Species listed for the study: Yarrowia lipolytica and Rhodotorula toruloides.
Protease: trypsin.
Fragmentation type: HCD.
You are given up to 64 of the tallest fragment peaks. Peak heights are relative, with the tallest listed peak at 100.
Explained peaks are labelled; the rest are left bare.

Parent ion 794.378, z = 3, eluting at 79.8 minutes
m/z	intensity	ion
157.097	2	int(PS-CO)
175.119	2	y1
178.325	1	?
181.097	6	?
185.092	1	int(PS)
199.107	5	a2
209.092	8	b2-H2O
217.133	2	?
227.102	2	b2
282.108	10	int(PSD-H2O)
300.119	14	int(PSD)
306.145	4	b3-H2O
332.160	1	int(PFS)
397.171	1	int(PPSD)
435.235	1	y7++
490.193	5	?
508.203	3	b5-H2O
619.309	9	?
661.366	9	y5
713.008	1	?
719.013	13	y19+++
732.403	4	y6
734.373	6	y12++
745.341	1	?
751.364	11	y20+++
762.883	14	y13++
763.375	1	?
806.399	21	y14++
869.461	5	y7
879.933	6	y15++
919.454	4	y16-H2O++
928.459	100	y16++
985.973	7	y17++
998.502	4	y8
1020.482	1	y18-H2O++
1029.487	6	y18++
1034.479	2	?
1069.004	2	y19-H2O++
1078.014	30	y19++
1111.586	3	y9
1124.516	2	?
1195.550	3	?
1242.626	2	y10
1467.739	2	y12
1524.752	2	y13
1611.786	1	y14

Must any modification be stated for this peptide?
None.

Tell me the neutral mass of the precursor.
Evaluating 3 × (m/z − 1.00728) gives 2380.112 Da.

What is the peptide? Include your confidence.
EPPSDPFSGPQMLEHAPLFER
Conf.: confident